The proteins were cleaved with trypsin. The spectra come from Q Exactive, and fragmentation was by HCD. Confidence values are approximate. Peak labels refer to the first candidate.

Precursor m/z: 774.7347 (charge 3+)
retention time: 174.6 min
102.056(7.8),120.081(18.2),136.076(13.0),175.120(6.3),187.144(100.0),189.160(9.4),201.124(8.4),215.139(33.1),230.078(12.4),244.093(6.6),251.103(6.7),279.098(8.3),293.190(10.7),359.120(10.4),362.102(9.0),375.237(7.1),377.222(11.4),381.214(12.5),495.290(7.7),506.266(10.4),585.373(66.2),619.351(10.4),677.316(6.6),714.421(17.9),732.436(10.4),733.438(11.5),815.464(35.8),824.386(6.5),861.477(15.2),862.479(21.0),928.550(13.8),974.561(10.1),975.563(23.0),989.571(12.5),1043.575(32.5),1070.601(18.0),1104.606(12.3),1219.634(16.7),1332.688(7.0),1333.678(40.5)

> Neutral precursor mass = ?
A neutral mass of 2321.182 Da follows from (m/z − 1.00728) × 3.

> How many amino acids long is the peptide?
20 residues long.

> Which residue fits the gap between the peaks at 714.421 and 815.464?
The residue mass of threonine (T) is 101.048, which matches the gap of 101.043.

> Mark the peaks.
  102.056 immonium E
  120.081 immonium F
  136.076 immonium Y
  175.120 y1
  251.103 a2
  279.098 b2
  293.190 y5++
  375.237 y3
  585.373 y5
  677.316 b6
  714.421 y6
  815.464 y7
  824.386 b7
  928.550 y8
  1043.575 y9

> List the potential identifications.
YDPSLTFLENVDLTEPIISR - firm, 99%

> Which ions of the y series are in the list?
y1, y3, y5, y6, y7, y8 and y9.

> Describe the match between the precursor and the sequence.
The theoretical m/z is 774.7336, which gives an error of +1.4 ppm.

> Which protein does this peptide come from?
DNA replication licensing factor MCM2 (RCJMB04_4e20, Q5ZLZ1, Gallus gallus), residues 624 to 643.

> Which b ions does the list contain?
b2, b6 and b7.